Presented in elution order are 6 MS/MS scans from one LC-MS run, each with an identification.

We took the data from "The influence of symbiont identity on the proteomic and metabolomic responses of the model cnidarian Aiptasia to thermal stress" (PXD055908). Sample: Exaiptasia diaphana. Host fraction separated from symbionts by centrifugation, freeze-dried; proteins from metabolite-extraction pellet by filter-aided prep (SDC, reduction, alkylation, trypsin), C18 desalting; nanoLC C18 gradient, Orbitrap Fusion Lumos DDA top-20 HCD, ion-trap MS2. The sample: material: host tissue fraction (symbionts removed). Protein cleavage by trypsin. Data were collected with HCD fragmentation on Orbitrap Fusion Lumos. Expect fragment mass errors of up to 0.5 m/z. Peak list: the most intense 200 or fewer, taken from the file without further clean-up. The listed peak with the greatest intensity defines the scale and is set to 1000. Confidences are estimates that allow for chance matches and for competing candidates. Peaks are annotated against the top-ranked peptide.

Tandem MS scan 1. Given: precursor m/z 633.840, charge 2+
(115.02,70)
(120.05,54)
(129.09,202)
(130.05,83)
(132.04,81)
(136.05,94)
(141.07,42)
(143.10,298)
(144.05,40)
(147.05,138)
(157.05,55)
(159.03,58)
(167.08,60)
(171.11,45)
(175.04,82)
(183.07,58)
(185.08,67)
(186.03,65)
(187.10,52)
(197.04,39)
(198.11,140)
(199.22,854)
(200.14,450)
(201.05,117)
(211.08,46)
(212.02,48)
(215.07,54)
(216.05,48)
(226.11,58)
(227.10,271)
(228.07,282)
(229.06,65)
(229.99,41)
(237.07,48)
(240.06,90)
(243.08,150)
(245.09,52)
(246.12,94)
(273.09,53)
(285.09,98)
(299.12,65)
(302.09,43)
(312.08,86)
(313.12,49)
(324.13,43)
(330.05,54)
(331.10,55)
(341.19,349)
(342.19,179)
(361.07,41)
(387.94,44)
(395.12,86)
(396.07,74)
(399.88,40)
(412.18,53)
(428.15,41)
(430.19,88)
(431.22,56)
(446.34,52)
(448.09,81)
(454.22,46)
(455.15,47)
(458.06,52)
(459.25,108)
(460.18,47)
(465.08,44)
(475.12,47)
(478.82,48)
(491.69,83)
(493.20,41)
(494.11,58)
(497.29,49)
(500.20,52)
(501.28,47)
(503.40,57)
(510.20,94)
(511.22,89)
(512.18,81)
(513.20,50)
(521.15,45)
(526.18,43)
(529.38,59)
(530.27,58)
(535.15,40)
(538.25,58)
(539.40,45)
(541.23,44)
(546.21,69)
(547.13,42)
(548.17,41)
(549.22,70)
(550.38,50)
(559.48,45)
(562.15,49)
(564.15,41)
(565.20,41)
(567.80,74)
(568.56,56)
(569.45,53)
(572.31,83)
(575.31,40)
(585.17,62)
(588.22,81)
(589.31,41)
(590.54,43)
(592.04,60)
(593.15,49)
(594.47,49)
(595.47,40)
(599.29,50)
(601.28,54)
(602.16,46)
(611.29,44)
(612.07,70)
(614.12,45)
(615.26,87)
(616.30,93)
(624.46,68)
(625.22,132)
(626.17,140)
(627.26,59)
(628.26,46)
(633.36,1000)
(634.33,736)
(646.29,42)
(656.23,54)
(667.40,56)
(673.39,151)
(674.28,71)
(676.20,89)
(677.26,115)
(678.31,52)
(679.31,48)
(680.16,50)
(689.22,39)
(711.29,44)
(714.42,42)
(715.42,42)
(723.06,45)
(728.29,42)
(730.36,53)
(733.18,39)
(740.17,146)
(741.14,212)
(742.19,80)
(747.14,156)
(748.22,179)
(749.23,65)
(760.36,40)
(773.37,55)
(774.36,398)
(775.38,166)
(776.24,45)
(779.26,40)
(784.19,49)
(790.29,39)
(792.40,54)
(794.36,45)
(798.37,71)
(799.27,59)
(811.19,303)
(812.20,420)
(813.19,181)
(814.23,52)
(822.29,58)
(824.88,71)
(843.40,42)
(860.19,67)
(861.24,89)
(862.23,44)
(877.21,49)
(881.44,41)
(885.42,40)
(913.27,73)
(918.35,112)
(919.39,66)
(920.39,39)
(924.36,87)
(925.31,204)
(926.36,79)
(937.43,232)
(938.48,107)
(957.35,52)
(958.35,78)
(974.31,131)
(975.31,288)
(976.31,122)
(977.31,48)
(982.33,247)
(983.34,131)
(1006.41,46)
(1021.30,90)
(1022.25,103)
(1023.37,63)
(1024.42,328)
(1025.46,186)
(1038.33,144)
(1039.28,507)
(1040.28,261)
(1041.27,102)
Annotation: b2+ (115.02); y1-H2O+ (129.09); imm Y (136.05); y1+ (147.05); a3+ (215.07); y2-H2O+ (228.07); b3+ (243.08); y2+ (246.12); a4+ (302.09); b4-H2O+ (312.08); b4+ (330.05); y4+ (459.25); b5-H2O+ (475.12); b5+ (493.20); y5+ (572.31); y6+ (673.39); y6+ isotope (674.28); b7-H2O+ (677.26); y7+ (774.36); y7+ isotope (775.38); b8-H2O+ (790.29); y8+ (937.43); y8+ isotope (938.48); b10+ (1021.30); y9+ (1024.42); y9+ isotope (1025.46)
Assignment: GGQSYTTLNVVK, 90%
Modified residues: none | Theoretical neutral mass: 1265.6616 Da | Backbone bonds with an ion: 9 of 11 | Stretches of unproven order: N9-V10

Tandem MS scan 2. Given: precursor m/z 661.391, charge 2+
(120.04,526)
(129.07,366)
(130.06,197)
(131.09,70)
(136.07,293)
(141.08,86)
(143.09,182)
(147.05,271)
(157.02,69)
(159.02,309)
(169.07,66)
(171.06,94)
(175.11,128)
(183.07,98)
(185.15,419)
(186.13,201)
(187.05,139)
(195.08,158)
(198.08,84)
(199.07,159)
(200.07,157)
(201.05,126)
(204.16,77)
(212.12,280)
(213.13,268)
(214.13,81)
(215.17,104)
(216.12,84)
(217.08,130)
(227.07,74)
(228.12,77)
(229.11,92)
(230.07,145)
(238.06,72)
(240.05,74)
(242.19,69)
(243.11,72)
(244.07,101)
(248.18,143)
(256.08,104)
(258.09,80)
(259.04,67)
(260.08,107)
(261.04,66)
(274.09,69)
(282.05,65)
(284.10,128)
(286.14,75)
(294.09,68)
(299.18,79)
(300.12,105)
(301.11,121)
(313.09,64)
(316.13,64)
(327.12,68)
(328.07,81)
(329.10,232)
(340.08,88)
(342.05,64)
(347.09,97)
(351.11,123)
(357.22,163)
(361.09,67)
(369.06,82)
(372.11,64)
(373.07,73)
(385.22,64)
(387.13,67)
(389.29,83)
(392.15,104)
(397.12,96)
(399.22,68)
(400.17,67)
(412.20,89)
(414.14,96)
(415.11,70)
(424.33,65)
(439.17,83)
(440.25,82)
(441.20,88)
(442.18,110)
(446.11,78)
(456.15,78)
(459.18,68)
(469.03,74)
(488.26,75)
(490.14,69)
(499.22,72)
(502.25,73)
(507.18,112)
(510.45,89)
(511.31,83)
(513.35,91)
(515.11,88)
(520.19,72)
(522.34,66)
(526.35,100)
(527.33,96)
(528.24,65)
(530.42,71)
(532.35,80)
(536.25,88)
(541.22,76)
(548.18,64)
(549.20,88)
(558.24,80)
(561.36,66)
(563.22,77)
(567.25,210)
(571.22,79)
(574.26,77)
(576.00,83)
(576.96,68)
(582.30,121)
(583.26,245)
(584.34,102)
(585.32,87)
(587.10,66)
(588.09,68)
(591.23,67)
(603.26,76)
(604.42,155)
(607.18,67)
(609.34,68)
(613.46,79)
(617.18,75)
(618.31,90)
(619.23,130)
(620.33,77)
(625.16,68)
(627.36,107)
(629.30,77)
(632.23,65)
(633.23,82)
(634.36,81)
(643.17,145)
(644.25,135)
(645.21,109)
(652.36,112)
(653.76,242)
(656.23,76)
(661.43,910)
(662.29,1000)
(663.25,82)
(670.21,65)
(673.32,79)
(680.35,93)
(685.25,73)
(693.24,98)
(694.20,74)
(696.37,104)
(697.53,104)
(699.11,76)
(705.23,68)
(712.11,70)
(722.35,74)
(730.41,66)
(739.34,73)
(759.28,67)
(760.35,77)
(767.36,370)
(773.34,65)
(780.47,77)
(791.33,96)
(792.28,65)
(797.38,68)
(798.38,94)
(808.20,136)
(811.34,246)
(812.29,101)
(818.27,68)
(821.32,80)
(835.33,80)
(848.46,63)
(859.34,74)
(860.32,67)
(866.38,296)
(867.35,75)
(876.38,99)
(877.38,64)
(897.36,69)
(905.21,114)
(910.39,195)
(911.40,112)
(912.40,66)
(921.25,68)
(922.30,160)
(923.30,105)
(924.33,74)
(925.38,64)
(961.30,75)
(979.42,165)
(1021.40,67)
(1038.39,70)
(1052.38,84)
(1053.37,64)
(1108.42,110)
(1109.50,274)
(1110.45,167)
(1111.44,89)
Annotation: y1-H2O+ (129.07); y1+ (147.05); a2+ (185.15); b2-H2O+ (195.08); a3+ (256.08); y2+ (260.08); b3+ (284.10); y3+ (357.22); b4+ (412.20); y5+ (583.26); y5+ isotope (584.34); parent-H2O++ (652.36); y6+ (696.37); b7-NH3+ (722.35); b7+ (739.34); y7+ (811.34); y7+ isotope (812.29); y8+ (910.39); y8+ isotope (911.40); y10+ (1109.50); y10+ isotope (1110.45)
Assignment: LVAQVDLPEPIK, 99%
Modified residues: none | Theoretical neutral mass: 1320.7653 Da | Backbone bonds with an ion: 9 of 11 | Species: Exaiptasia diaphana | Stretches of unproven order: L1-V2, P8-E9

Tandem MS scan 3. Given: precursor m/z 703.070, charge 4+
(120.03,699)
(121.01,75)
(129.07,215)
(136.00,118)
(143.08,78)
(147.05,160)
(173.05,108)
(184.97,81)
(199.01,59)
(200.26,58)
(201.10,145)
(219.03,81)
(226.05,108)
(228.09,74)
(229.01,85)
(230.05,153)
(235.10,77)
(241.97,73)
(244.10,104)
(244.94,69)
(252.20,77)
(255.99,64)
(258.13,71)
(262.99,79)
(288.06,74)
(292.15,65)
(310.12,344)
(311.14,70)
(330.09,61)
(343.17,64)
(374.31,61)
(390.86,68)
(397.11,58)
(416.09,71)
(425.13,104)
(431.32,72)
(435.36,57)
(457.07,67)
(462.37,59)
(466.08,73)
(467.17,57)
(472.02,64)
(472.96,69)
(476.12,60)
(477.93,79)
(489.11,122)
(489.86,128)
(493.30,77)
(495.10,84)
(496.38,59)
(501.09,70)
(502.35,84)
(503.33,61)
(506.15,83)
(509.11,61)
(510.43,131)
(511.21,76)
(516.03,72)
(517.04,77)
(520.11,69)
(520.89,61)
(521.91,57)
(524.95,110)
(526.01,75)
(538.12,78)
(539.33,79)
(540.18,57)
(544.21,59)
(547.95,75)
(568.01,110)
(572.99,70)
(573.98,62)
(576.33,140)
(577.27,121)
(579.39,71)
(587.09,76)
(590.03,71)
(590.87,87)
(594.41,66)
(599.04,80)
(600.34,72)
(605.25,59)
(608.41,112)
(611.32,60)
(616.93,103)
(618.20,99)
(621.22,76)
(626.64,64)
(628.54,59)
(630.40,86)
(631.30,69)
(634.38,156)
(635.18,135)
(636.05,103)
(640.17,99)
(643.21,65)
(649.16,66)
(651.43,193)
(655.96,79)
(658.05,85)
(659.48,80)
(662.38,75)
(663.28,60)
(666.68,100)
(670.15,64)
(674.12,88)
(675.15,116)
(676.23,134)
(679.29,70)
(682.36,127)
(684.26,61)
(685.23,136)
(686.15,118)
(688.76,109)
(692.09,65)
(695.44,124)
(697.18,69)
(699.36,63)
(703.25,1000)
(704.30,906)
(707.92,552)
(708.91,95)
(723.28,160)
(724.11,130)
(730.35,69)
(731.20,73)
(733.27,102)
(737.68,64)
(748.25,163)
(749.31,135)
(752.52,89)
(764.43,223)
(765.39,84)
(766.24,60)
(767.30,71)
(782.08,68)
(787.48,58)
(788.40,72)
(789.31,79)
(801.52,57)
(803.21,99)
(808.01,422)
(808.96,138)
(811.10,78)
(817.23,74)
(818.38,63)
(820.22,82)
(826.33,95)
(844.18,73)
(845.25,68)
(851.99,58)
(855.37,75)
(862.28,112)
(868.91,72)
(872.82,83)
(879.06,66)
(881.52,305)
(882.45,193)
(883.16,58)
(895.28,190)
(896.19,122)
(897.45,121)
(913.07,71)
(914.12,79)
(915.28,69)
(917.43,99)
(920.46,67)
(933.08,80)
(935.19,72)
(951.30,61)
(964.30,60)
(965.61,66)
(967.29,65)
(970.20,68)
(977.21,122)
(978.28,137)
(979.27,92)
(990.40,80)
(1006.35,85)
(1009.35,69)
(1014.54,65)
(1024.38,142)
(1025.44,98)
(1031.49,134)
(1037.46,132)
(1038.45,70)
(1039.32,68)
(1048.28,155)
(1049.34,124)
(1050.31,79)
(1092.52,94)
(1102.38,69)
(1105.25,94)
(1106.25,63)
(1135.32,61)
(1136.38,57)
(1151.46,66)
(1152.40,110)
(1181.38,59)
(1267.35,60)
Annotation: imm F (120.03); y1-H2O+ (129.07); imm Y (136.00); y1+ (147.05); b2-H2O+ (226.05); b2+ (244.10); y2+ (310.12); y3+ (425.13); b4-NH3+ or b8++ (489.11); b4+ (506.15); y4+ (538.12); y12++ (707.92); y6+ (723.28); b6+ (748.25); y13++ (764.43); y14++ (808.01); b7+ (862.28); y15++ (881.52); y8+ (895.28); y8+ isotope (896.19); y9+ (1024.38); y9+ isotope (1025.44); y18++ (1031.49); b9+ (1048.28); b9+ isotope (1049.34); y10+ or y20++ (1152.40)
Assignment: DKM(+15.99)DEINDAFSLFDQEGDGKLDYK, 99%
Modified residues: oxidation on M3 | Theoretical neutral mass: 2808.2436 Da | Backbone bonds with an ion: 15 of 23 | Species: Exaiptasia diaphana | Stretches of unproven order: D1-K2, M3-D4, E5-I6, D8-A9, F13-Q15, G17-D18, G19-K20

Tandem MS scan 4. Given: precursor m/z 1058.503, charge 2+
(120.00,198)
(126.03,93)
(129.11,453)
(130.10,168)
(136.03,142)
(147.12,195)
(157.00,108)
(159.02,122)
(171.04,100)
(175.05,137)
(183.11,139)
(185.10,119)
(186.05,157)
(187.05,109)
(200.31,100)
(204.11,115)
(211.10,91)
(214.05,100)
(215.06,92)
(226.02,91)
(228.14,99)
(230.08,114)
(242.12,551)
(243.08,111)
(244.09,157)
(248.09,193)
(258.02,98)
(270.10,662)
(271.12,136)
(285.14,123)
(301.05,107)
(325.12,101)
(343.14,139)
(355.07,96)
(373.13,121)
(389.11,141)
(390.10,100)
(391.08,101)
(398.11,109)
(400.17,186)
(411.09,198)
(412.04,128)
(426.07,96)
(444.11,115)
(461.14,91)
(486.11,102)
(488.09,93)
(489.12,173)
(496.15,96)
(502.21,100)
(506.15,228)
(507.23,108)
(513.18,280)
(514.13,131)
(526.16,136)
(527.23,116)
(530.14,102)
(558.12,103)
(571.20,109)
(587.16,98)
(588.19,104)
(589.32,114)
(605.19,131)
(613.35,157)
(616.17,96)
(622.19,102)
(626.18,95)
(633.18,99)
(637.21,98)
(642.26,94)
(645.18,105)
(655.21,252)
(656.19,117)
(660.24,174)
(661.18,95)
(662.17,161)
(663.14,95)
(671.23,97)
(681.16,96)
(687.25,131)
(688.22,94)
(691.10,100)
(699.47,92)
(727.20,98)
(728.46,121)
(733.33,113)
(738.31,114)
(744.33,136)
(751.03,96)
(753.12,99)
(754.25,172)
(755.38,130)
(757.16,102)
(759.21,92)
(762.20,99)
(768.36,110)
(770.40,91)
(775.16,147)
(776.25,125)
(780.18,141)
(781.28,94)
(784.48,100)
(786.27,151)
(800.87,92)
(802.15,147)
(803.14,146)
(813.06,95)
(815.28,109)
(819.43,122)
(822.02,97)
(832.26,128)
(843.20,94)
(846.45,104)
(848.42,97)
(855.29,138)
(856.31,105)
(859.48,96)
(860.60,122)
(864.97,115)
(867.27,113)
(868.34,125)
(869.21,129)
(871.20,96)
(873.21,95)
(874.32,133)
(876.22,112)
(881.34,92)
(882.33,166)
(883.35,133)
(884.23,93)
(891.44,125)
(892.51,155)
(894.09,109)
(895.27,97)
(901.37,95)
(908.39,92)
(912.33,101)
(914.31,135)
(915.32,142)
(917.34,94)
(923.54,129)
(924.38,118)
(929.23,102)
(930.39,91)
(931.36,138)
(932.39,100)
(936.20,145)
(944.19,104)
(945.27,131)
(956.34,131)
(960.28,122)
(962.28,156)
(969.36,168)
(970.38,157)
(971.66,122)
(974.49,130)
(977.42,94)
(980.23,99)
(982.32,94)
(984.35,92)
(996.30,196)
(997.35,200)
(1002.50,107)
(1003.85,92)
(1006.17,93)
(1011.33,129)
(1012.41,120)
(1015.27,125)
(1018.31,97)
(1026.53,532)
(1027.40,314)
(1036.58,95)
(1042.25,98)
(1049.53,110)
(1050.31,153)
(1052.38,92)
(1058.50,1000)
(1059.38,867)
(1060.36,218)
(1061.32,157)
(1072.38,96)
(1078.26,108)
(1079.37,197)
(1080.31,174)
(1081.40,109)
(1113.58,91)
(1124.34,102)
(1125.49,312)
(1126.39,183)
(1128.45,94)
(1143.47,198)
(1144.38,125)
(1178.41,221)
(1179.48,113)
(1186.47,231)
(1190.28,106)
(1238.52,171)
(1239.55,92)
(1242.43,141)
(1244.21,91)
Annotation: imm F (120.00); y1-H2O+ (129.11); imm Y (136.03); y1+ (147.12); b2+ (171.04); a3+ (242.12); y2+ (248.09); b3+ (270.10); b4+ (398.11); y3+ (411.09); b5-NH3+ (496.15); b5+ (513.18); b5+ isotope (514.13); y4+ (526.16); b6-H2O+ (642.26); y5+ (655.21); y5+ isotope (656.19); b6+ (660.24); b6+ isotope (661.18); y6+ (754.25); b8+ (874.32); y7+ (882.33); b9-NH3+ (956.34); parent-H2O++ (1049.53); y9+ (1143.47); y9+ isotope (1144.38)
Assignment: (+42.01)-AGVQDFDVVM(+15.99)NKVEDYTK, 99%
Modified residues: acetylation on the N-terminus and oxidation on M10 | Theoretical neutral mass: 2114.9830 Da | Backbone bonds with an ion: 14 of 17 | Species: Exaiptasia diaphana | Stretches of unproven order: A1-G2, D7-V8, M10-N11

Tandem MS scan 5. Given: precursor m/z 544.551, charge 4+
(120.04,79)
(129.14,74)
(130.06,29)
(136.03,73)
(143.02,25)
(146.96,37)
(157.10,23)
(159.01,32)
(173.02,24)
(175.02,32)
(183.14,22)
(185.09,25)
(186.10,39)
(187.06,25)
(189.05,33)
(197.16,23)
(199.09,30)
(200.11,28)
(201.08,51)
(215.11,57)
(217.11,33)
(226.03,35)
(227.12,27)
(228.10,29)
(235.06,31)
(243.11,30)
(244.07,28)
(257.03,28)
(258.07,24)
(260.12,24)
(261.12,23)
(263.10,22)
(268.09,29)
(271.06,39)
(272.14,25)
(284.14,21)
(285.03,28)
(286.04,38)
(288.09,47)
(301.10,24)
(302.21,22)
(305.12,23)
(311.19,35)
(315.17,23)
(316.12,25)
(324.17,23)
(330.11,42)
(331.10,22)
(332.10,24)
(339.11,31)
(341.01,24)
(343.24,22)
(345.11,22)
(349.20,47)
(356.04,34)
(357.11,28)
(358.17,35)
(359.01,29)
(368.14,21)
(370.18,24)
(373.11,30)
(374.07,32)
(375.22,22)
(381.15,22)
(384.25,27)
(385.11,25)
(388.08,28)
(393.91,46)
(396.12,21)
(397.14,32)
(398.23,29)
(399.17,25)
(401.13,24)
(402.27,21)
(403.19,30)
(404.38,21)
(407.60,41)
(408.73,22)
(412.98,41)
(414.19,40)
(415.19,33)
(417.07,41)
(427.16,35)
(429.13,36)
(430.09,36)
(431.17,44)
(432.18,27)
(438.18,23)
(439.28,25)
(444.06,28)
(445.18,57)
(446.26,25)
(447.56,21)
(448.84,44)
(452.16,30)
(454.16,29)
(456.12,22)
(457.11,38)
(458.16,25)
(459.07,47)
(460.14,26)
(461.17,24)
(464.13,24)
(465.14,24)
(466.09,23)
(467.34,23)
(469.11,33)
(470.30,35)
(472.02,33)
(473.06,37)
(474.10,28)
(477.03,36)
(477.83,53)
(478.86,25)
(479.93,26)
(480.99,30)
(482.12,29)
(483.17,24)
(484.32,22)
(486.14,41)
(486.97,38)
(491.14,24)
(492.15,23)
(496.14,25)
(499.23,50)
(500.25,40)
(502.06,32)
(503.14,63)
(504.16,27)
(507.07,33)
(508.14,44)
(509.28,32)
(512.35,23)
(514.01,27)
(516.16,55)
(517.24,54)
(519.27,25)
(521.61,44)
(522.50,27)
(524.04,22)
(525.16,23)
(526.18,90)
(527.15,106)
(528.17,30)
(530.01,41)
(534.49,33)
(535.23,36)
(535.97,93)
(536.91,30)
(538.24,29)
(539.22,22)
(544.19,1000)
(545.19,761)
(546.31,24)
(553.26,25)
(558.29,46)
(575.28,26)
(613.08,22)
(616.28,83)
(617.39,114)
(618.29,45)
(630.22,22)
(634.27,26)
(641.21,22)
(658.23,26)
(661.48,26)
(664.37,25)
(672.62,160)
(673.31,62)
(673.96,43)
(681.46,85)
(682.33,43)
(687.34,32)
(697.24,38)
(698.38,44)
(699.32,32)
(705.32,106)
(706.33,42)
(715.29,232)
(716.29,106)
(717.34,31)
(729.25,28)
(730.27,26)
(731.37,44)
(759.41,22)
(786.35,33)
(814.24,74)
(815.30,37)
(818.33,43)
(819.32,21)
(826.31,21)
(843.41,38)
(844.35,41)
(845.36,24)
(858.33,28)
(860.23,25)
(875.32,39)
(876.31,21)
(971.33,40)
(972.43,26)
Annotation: imm Y (136.03); y1+ (146.96); y2+ (260.12); b3+ (373.11); y3+ (388.08); y4+ (503.14); y4+ isotope (504.16); y9-NH3++ or y9-H2O++ (527.15); y9++ (535.97); y5+ (616.28); y10++ (617.39); b6+ (658.23); y11-H2O++ or y11-NH3++ (672.62); y11++ (681.46); y6+ (715.29); y6+ isotope (716.29); y13++ (759.41); b8+ (814.24); b8+ isotope (815.30); y7+ (843.41)
Assignment: DTRPTSGVQYVQQVLDKLK, 98%
Modified residues: none | Theoretical neutral mass: 2174.1695 Da | Backbone bonds with an ion: 12 of 18 | Stretches of unproven order: D1-R3, P4-S6, G7-V8, V11-Q12

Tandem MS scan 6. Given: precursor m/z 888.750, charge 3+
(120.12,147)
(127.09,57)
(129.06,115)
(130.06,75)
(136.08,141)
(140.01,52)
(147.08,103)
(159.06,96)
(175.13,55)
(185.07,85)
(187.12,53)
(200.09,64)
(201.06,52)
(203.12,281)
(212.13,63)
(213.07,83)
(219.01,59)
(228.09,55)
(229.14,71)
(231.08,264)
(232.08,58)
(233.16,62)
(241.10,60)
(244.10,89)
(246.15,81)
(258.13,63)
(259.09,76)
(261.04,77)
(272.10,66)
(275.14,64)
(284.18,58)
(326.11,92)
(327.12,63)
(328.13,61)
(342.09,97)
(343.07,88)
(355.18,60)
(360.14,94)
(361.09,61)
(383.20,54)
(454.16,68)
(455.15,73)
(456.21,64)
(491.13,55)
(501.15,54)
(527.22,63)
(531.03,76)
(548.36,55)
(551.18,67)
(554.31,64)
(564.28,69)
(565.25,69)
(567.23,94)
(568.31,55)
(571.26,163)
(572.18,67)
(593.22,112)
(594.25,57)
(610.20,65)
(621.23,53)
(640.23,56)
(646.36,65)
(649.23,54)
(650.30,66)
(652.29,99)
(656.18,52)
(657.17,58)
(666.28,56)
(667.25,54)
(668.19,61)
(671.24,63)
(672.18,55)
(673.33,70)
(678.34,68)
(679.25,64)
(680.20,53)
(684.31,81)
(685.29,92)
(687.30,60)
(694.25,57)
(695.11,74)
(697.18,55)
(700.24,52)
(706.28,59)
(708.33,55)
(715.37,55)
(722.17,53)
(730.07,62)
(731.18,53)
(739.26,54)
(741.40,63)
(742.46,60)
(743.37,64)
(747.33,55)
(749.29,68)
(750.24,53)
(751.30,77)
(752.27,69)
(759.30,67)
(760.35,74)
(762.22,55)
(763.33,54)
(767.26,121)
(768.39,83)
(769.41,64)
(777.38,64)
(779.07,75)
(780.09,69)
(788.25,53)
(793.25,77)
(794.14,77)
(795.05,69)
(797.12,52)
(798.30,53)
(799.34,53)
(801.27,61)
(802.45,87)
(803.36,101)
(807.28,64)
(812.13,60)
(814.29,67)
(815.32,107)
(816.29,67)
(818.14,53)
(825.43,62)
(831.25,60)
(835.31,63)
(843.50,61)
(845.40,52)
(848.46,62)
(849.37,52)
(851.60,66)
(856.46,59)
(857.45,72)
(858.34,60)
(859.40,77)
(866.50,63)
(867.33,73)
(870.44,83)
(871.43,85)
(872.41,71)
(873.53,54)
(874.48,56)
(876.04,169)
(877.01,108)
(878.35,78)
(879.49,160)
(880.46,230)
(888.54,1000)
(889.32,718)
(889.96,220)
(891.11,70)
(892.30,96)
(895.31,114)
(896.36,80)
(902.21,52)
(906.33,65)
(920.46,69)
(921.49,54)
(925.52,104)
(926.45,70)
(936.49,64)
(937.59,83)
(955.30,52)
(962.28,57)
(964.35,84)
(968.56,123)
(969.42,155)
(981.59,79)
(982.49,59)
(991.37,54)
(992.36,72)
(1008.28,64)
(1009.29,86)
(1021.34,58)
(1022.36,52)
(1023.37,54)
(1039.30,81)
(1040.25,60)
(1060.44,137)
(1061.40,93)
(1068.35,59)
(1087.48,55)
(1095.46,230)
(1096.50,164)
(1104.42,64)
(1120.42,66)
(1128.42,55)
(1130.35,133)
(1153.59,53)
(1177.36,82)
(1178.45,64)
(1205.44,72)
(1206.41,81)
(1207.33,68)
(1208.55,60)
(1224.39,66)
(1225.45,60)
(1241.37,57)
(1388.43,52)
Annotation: imm F (120.12); y1-H2O+ (129.06); imm Y (136.08); y1+ (147.08); a2+ (203.12); b2-H2O+ (213.07); b2+ (231.08); y2-NH3+ (258.13); y2+ (275.14); b3-H2O+ (342.09); b3+ (360.14); y4+ (551.18); y5+ (652.29); y11-H2O++ or b7-NH3+ (685.29); y11++ (694.25); y6-H2O+ (749.29); y6+ (767.26); b8-NH3+ (798.30); y13++ (802.45); b8+ (815.32); b8+ isotope (816.29); y14++ (876.04); y7-NH3+ (878.35); y7+ (895.31); y15++ (925.52); y9+ (1095.46); y9+ isotope (1096.50)
Assignment: TEENGGNLVFTDYESLQDTFEKK, 99%
Modified residues: none | Theoretical neutral mass: 2663.2239 Da | Backbone bonds with an ion: 13 of 22 | Species: Exaiptasia diaphana | Stretches of unproven order: T1-E2, N4-L8, T11-D12, Y13-E14, S15-L16, F20-E21